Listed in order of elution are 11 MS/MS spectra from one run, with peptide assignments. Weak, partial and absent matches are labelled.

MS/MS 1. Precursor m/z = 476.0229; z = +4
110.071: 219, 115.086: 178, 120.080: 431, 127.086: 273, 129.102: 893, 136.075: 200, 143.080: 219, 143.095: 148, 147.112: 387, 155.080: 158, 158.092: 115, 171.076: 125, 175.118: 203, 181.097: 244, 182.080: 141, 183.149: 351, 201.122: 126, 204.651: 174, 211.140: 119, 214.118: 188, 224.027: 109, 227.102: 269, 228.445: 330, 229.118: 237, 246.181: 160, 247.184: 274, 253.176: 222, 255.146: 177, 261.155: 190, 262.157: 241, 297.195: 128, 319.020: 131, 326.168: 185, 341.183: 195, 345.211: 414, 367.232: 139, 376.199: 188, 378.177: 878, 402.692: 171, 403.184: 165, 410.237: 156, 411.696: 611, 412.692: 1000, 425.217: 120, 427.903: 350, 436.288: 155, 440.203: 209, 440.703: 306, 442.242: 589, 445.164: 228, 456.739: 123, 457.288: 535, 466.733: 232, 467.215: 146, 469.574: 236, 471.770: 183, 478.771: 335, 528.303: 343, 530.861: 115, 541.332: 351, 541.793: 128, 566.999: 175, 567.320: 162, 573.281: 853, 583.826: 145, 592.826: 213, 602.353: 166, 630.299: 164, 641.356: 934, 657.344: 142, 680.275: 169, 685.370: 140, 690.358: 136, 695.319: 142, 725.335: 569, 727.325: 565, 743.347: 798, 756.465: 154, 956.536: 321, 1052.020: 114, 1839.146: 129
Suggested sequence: PKPIPSPEVAESKPVPTK, 99%
Peak labels: y1-H2O = 129.102 | y1 = 147.112 | y3 = 345.211 | y12^3+ = 427.903 | b4 = 436.288 | parent-NH3^4+ = 471.770 | y9^2+ = 478.771 | y10^2+ = 528.303 | y5 = 541.332 | y11-H2O^2+ = 583.826 | y11^2+ = 592.826 | y12^2+ = 641.356 | y7 = 756.465 | y9 = 956.536

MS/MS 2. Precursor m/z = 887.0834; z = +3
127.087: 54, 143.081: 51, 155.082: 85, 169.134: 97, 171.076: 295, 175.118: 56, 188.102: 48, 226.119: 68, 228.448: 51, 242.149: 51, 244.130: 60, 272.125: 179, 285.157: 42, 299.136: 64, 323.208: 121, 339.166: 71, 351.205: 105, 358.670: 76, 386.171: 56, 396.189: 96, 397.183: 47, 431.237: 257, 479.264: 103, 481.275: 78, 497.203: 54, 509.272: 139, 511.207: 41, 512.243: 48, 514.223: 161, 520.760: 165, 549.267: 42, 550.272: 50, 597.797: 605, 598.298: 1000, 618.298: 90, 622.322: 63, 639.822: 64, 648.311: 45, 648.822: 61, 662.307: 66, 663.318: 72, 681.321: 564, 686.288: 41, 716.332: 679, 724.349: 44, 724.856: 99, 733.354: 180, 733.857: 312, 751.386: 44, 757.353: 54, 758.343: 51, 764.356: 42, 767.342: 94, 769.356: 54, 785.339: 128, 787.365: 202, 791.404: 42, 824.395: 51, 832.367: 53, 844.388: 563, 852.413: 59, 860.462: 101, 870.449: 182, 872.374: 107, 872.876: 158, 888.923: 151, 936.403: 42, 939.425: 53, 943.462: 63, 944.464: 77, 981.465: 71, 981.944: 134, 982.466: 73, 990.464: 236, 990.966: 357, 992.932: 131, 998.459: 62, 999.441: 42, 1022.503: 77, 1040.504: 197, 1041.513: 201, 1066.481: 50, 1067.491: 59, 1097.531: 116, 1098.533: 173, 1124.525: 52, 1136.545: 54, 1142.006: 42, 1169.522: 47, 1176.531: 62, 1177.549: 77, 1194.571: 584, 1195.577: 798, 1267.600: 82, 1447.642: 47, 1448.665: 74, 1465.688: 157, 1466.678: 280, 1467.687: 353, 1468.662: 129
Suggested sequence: GDP(+15.99)GPAGLP(+15.99)GSQGAP(+15.99)GTPGPVGAP(+15.99)GDAGQR, 70%
Peak labels: y1 = 175.118 | GPA internal = 226.119 | AGL internal = 242.149 | P(+15.99)GT internal = 272.125 | GAP(+15.99)G internal = 299.136 | P(+15.99)GPA internal = 339.166 | PGPV internal = 351.205 | y7^2+ = 358.670 | P(+15.99)GPAG internal = 396.189 | y4 = 431.237 | PGPVGA internal = 479.264 | P(+15.99)GPAGL internal = 509.272 | b6 = 511.207 | y11-NH3^2+ = 512.243 | P(+15.99)GSQGA internal = 514.223 | y11^2+ = 520.760 | y12^2+ = 549.267 | y13^2+ = 597.797 | y14^2+ = 648.311 | b8-H2O = 663.318 | b8 = 681.321 | y7 = 716.332 | y16-H2O^2+ = 724.349 | y16-NH3^2+ = 724.856 | y16^2+ = 733.354 | y16^2+ isotope = 733.857 | y8-H2O = 769.356 | y8 = 787.365 | y9 = 844.388 | y19-H2O^2+ = 852.413 | y10 = 943.462 | y22-NH3^2+ = 981.465 | y11-H2O = 1022.503 | y11 = 1040.504 | y11 isotope = 1041.513 | b12 = 1066.481 | b12 isotope = 1067.491 | y12 = 1097.531 | b14-H2O = 1176.531 | y13-NH3 = 1177.549 | y13 = 1194.571 | y13 isotope = 1195.577 | b17-H2O = 1447.642 | y16-NH3 = 1448.665 | y16 = 1465.688

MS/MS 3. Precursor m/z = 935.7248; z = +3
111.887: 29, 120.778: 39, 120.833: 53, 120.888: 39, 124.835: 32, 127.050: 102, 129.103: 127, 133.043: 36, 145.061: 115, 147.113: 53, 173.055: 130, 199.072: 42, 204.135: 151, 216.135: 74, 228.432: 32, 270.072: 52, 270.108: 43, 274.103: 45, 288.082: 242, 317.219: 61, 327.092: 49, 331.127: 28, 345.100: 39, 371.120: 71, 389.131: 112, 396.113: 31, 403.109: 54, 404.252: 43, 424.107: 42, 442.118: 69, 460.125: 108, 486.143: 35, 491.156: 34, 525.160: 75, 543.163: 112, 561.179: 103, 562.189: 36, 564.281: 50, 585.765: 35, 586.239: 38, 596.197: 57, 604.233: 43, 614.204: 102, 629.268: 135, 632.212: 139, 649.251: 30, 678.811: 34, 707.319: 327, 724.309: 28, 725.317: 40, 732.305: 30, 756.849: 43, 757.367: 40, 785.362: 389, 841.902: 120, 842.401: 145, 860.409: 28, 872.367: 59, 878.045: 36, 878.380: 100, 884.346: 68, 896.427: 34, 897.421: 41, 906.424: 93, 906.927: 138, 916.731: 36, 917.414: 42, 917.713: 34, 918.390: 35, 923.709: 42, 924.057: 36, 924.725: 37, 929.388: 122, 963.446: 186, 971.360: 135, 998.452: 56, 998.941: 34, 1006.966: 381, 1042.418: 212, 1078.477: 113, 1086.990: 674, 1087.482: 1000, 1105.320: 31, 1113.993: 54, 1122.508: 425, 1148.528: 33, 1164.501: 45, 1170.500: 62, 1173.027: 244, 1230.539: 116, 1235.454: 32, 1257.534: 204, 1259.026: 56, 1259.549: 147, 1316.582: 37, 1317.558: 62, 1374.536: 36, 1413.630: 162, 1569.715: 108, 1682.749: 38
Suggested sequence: GDN(+0.98)GDTAC(+57.02)SNEIGVGVSKASC(+57.02)C(+57.02)C(+57.02)SLGK at M+1, 90%
Peak labels: y1-H2O = 129.103 | imm. C(cam) = 133.043 | a2 = 145.061 | y1 = 147.113 | b2 = 173.055 | y2 = 204.135 | SK internal = 216.135 | b3-H2O = 270.072 | GDT internal = 274.103 | b3 = 288.082 | y3 = 317.219 | b4-H2O = 327.092 | SNE internal = 331.127 | b4 = 345.100 | N(+0.98)GDT internal = 389.131 | DN(+0.98)GD internal = 403.109 | y4 = 404.252 | b5-H2O = 442.118 | b5 = 460.125 | C(+57.02)SNE internal = 491.156 | b6-H2O = 543.163 | b6 = 561.179 | y5 = 564.281 | y10^2+ = 585.765 | b7-H2O = 614.204 | y11^2+ = 629.268 | b7 = 632.212 | y12^2+ = 678.811 | y13^2+ = 707.319 | y6 = 724.309 | y6 isotope = 725.317 | y14^2+ = 756.849 | y15^2+ = 785.362 | y16^2+ = 841.902 | y16^2+ isotope = 842.401 | y25^3+ = 878.045 | y25^3+ isotope = 878.380 | y7 = 884.346 | y17-H2O^2+ = 897.421 | y17^2+ = 906.424 | y17^2+ isotope = 906.927 | b19^2+ = 917.414 | parent-H2O^3+ = 929.388 | y18^2+ = 963.446 | y8 = 971.360 | y19-NH3^2+ = 998.452 | y19^2+ = 1006.966 | y9 = 1042.418 | y20-NH3^2+ = 1078.477 | y20^2+ = 1086.990 | y20^2+ isotope = 1087.482 | b11-NH3 = 1105.320 | y21-NH3^2+ = 1113.993 | y21^2+ = 1122.508 | y22-NH3^2+ = 1164.501 | y10 = 1170.500 | y22^2+ = 1173.027 | y23^2+ = 1230.539 | b12 = 1235.454 | y11 = 1257.534 | y24^2+ = 1259.026 | y25^2+ = 1316.582 | b14-NH3 = 1374.536 | y13 = 1413.630 | y15 = 1569.715

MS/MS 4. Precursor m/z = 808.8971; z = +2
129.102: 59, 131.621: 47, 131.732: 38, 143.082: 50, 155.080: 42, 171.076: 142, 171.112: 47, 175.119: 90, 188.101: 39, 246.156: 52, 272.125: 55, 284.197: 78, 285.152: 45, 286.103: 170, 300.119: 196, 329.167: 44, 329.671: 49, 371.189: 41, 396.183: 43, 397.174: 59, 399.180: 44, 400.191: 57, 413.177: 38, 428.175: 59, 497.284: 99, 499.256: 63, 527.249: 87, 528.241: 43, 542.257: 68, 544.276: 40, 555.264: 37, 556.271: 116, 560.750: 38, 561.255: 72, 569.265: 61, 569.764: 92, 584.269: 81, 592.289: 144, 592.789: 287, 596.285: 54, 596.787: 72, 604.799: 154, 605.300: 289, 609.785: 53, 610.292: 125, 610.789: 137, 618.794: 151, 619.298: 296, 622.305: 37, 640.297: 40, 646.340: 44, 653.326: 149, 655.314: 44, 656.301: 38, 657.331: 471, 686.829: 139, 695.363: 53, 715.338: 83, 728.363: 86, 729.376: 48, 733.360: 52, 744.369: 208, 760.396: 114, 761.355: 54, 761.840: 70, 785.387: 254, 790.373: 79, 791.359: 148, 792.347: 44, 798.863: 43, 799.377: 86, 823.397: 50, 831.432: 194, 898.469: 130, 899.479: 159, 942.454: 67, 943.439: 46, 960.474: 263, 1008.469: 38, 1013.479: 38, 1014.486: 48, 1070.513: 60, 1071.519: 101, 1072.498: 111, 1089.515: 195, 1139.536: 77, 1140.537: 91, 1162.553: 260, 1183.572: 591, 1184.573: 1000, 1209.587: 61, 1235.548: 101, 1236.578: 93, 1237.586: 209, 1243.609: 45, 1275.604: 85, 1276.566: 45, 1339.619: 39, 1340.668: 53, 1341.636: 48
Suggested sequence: VSGPWEEANSEALAR at M+1, 90%
Peak labels: y1 = 175.119 | y2 = 246.156 | b6 = 656.301 | y12^2+ = 686.829 | y13^2+ = 715.338 | y7 = 760.396 | parent-H2O^2+ = 799.377 | y8 = 831.432 | y9-H2O = 942.454 | y9-NH3 = 943.439 | y9 = 960.474 | y10-NH3 = 1072.498 | y10 = 1089.515 | y11 = 1275.604

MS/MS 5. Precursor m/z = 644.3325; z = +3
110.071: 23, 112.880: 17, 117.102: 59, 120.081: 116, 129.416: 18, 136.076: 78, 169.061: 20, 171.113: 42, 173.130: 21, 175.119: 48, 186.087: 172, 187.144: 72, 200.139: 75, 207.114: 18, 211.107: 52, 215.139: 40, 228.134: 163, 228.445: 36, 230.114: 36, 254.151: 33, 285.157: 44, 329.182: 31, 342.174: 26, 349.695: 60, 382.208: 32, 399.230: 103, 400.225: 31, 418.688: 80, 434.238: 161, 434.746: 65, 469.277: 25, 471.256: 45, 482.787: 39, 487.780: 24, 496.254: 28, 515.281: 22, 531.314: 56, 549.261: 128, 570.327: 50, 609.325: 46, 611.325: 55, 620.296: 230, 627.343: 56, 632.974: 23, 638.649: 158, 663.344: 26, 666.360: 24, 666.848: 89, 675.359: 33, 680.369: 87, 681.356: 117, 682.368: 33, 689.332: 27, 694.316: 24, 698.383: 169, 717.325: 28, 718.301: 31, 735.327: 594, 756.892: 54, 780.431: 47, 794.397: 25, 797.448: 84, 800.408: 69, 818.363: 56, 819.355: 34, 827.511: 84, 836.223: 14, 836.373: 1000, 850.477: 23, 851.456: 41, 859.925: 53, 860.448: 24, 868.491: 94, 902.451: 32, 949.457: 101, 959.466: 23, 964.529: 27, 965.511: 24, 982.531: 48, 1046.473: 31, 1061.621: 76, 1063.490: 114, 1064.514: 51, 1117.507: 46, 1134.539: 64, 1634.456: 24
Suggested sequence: VQNATLAVANITN(+0.98)ADSATR, 99%
Peak labels: AV internal = 171.113 | y1 = 175.119 | NA internal = 186.087 | TL-CO internal = 187.144 | a2 = 200.139 | b2-NH3 = 211.107 | TL internal = 215.139 | b2 = 228.134 | VAN internal = 285.157 | NIT internal = 329.182 | b3 = 342.174 | y8^2+ = 418.688 | y4 = 434.238 | b5-H2O = 496.254 | y5 = 549.261 | b6-H2O = 609.325 | y6 = 620.296 | b6 = 627.343 | parent-NH3^3+ = 638.649 | b7-H2O = 680.369 | b7-NH3 = 681.356 | b7 = 698.383 | y7-H2O = 717.325 | y7-NH3 = 718.301 | y7 = 735.327 | b8-NH3 = 780.431 | b8 = 797.448 | y8-H2O = 818.363 | y8-NH3 = 819.355 | y8 = 836.373 | b9-H2O = 850.477 | b9-NH3 = 851.456 | b9 = 868.491 | y9 = 949.457 | b10-H2O = 964.529 | b10-NH3 = 965.511 | b10 = 982.531 | y10-NH3 = 1046.473 | y10 = 1063.490 | y11-NH3 = 1117.507 | y11 = 1134.539

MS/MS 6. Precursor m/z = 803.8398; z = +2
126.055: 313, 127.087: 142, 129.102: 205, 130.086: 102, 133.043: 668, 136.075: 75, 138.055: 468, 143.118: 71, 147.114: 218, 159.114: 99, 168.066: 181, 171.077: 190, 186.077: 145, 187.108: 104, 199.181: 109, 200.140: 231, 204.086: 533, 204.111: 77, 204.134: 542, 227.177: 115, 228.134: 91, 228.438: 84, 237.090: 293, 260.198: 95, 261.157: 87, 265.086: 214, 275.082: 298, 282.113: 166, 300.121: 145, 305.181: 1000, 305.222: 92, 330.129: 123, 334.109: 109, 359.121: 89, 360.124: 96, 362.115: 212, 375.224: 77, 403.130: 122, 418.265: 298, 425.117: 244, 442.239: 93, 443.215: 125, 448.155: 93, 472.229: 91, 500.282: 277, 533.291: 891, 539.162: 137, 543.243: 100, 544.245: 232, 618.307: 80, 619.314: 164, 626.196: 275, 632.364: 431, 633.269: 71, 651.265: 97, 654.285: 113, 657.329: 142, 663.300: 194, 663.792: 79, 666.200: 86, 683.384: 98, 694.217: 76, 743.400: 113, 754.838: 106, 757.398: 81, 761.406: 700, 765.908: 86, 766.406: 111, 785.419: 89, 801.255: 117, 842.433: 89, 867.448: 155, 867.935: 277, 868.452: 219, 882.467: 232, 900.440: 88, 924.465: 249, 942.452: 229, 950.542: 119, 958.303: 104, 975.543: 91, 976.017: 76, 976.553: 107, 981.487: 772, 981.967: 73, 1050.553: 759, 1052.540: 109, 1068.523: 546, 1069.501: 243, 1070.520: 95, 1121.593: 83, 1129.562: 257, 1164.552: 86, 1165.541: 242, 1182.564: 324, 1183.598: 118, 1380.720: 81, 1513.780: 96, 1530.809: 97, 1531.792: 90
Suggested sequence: C(+47.98)IC(+57.02)NSGYEVDITGK, 85%
Peak labels: y1-H2O = 129.102 | y1-NH3 = 130.086 | imm. C(cam) = 133.043 | imm. Y = 136.075 | y1 = 147.114 | y2-NH3 = 187.108 | y2 = 204.134 | a2 = 237.090 | b2 = 265.086 | C(+57.02)N internal = 275.082 | y3 = 305.181 | C(+57.02)NS internal = 362.115 | y4 = 418.265 | b3 = 425.117 | y5 = 533.291 | b4 = 539.162 | b5 = 626.196 | y6 = 632.364 | y12-NH3^2+ = 663.300 | y7-H2O = 743.400 | y7 = 761.406 | y8 = 924.465 | b8-NH3 = 958.303 | y9 = 981.487 | y10 = 1068.523 | y11-H2O = 1164.552 | y11-NH3 = 1165.541 | y11 = 1182.564

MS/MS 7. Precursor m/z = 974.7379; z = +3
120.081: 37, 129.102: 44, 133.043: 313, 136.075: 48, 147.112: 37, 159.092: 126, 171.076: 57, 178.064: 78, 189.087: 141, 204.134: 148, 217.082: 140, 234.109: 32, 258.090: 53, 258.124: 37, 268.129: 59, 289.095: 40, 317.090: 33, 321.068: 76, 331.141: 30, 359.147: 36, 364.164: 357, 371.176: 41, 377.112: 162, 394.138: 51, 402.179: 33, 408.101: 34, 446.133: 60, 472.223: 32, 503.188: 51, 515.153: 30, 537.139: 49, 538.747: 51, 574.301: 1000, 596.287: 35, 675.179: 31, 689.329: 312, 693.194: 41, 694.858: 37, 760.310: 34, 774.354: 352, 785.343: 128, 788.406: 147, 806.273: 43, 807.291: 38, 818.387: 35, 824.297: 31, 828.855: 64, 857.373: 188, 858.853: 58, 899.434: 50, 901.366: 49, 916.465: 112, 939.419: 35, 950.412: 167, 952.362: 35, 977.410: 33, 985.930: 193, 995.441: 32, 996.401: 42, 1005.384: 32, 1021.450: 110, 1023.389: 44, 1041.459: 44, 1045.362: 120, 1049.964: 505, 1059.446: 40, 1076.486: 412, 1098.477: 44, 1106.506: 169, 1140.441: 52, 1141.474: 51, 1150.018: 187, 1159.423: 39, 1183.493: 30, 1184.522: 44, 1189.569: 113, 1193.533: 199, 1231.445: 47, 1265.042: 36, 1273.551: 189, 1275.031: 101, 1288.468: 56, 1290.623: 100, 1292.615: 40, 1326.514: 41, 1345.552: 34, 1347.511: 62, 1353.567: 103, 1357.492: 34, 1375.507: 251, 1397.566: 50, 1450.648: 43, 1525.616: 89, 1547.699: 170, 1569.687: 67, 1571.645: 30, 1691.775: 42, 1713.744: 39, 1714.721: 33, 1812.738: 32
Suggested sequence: unidentified

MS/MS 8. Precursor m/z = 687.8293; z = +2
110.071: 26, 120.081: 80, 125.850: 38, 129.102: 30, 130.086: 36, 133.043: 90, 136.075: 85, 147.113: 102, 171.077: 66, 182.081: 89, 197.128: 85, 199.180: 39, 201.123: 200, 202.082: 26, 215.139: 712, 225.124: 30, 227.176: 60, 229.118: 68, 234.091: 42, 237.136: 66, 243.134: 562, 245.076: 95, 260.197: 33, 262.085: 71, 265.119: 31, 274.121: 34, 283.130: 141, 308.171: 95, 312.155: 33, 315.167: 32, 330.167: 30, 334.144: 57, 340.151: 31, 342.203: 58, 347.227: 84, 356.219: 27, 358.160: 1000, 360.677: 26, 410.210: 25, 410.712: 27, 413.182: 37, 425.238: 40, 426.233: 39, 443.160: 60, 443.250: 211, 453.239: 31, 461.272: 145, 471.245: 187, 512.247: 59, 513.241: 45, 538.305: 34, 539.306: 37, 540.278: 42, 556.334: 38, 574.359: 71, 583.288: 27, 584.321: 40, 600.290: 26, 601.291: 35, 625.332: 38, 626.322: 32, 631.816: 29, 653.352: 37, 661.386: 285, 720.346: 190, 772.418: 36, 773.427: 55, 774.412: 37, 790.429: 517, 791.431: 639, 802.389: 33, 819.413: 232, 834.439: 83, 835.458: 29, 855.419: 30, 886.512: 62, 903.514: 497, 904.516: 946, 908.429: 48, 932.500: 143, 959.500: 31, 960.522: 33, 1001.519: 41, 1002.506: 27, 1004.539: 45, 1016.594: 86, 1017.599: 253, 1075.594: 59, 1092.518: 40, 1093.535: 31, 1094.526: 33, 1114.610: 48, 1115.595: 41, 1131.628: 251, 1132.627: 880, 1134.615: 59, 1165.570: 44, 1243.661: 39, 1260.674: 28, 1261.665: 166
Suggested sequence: VHAPWEVLC(+57.02)TY, 90%
Peak labels: imm. H = 110.071 | imm. C(cam) = 133.043 | imm. Y = 136.075 | y1 = 182.081 | b2 = 237.136 | y2-H2O = 265.119 | y2 = 283.130 | b3 = 308.171 | b6^2+ = 360.677 | b7^2+ = 410.210 | y3 = 443.160 | b6 = 720.346 | b7 = 819.413 | b8 = 932.500 | b9 = 1092.518

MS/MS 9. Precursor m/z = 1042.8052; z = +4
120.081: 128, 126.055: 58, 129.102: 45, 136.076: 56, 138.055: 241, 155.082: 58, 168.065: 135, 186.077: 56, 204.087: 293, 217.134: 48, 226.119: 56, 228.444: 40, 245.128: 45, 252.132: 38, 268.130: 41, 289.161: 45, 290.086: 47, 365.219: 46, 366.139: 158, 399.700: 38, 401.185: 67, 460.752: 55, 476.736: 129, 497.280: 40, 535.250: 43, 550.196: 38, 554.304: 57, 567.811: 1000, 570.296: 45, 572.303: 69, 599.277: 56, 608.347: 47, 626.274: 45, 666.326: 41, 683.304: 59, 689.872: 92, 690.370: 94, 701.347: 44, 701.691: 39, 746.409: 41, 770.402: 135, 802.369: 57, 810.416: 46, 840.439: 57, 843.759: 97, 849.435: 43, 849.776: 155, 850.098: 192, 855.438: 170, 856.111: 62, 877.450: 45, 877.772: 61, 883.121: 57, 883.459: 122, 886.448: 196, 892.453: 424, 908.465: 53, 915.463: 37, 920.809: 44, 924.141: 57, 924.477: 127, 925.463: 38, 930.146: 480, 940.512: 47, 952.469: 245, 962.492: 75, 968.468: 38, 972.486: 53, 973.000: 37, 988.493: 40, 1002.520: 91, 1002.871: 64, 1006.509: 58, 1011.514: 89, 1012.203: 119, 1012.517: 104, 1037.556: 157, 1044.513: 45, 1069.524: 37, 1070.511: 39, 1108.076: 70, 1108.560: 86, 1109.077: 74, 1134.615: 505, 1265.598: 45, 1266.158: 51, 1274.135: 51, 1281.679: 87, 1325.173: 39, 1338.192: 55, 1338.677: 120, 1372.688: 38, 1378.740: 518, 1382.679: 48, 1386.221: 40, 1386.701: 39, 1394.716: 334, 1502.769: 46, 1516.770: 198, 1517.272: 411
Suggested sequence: EAPRPDYLLRPC(+57.02)PIHQTGISSGTQLPFPPGLPTPDNVK at M+2, 90%
Peak labels: imm. F = 120.081 | y1-H2O = 129.102 | imm. Y = 136.076 | PG internal = 155.082 | PF-CO internal = 217.134 | PF internal = 245.128 | PPG internal = 252.132 | PPGL internal = 365.219 | y5-H2O = 554.304 | y11^2+ = 567.811 | y5 = 572.303 | b6 = 666.326 | y13^2+ = 689.872 | y13^2+ isotope = 690.370 | b18^3+ = 701.347 | y14^2+ = 746.409 | y7 = 770.402 | b23^3+ = 849.776 | b24^3+ = 892.453 | b15^2+ = 908.465 | y18-NH3^2+ = 924.477 | b25^3+ = 930.146 | y9 = 940.512 | b26^3+ = 962.492 | b16^2+ = 972.486 | b27^3+ = 1011.514 | y10 = 1037.556 | b19^2+ = 1108.076 | y11 = 1134.615 | b23^2+ = 1274.135 | y12 = 1281.679 | b24^2+ = 1338.192 | y13 = 1378.740 | b25-NH3^2+ = 1386.221 | b25^2+ = 1394.716 | b27^2+ = 1516.770 | b27^2+ isotope = 1517.272

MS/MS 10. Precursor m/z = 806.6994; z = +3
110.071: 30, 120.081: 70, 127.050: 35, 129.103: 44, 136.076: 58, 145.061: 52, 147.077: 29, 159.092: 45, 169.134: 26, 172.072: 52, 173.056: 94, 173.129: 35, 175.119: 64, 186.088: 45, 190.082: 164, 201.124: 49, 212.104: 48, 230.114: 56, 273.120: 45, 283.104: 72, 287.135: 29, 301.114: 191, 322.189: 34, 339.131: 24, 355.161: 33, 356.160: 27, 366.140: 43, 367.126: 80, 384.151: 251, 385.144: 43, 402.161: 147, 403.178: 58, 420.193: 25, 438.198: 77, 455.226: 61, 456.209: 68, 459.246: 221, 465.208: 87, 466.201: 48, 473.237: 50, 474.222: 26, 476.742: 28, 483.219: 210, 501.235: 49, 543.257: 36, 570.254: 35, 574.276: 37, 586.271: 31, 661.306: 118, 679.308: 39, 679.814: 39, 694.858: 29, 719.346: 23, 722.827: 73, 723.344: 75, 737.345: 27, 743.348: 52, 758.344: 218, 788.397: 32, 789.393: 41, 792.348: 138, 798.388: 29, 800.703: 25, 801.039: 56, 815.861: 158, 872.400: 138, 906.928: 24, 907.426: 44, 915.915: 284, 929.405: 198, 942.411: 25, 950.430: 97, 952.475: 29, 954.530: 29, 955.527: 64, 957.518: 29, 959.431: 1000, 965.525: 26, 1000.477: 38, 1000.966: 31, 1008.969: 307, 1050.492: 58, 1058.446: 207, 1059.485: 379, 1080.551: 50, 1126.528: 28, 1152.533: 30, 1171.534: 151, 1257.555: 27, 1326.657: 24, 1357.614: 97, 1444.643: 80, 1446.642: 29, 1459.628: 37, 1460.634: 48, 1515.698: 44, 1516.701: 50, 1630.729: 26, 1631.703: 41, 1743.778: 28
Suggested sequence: N(+0.98)GQTVSSLDASWLEHMSDHFR, 98%
Peak labels: imm. H = 110.071 | imm. F = 120.081 | a2 = 145.061 | imm. W = 159.092 | b2 = 173.056 | TV-CO internal = 173.129 | y1 = 175.119 | GQ internal = 186.088 | TV internal = 201.124 | QT-H2O internal = 212.104 | QT internal = 230.114 | a3 = 273.120 | b3-H2O = 283.104 | GQT internal = 287.135 | b3 = 301.114 | y2 = 322.189 | b4-H2O = 384.151 | b4 = 402.161 | y3 = 459.246 | y7^2+ = 465.208 | a5 = 473.237 | b5-H2O = 483.219 | b5 = 501.235 | b6-H2O = 570.254 | y4 = 574.276 | y9^2+ = 586.271 | y5 = 661.306 | y10^2+ = 679.308 | y10^2+ isotope = 679.814 | y11^2+ = 722.827 | y12^2+ = 758.344 | y6 = 792.348 | parent-H2O^3+ = 800.703 | parent-H2O^3+ isotope = 801.039 | y13^2+ = 815.861 | y14^2+ = 872.400 | y15^2+ = 915.915 | y7 = 929.405 | y16-H2O^2+ = 950.430 | y16^2+ = 959.431 | y17^2+ = 1008.969 | y18-H2O^2+ = 1050.492 | y8 = 1058.446 | y18^2+ = 1059.485 | y9 = 1171.534 | y10 = 1357.614 | y11 = 1444.643 | y12 = 1515.698 | y12 isotope = 1516.701 | y13 = 1630.729 | y14 = 1743.778

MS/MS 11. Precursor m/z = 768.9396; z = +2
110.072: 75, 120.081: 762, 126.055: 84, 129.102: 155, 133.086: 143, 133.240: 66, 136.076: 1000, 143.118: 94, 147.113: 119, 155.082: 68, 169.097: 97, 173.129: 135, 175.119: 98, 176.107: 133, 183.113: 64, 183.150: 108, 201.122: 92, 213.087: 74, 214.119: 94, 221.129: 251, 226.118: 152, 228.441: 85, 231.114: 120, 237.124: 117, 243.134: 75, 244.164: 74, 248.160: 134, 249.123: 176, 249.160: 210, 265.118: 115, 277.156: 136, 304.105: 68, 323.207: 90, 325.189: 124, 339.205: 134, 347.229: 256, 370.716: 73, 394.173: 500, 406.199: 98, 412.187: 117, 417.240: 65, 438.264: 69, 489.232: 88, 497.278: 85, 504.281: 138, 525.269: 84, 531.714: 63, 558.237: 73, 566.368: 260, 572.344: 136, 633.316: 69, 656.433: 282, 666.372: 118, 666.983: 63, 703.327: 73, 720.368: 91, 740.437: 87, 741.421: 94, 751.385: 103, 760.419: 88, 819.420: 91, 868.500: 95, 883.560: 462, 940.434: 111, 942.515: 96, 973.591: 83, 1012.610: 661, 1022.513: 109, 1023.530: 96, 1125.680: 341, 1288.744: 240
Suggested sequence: FTYLEINPLVVTK, 99%
Peak labels: imm. F = 120.081 | y1-H2O = 129.102 | imm. Y = 136.076 | y1 = 147.113 | VT-CO internal = 173.129 | VT-H2O internal = 183.113 | VT internal = 201.122 | a2 = 221.129 | b2-H2O = 231.114 | TY-CO internal = 237.124 | LE internal = 243.134 | y2 = 248.160 | b2 = 249.123 | YL-CO internal = 249.160 | TY internal = 265.118 | YL internal = 277.156 | INP internal = 325.189 | y3 = 347.229 | b3-H2O = 394.173 | YLE internal = 406.199 | b3 = 412.187 | a4 = 497.278 | b4 = 525.269 | y6 = 656.433 | parent-NH3^2+ = 760.419 | y8 = 883.560 | y9 = 1012.610 | y10 = 1125.680 | y11 = 1288.744

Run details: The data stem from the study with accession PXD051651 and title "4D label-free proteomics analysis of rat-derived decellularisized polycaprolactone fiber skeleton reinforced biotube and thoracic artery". The material is from Rattus norvegicus. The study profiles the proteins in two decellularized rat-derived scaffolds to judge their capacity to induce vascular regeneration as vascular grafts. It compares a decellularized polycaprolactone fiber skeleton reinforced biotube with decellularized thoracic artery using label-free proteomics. Decellularized scaffolds trypsin-digested; peptides separated on EASY-nLC 1000 nano-UHPLC, NSI ionization, analysed label-free (4D) on Orbitrap Exploris 480. Experimental condition: material: decellularized polycaprolactone fiber reinforced biotube. Peptides were generated by digestion with trypsin. Peptide fragmentation: HCD.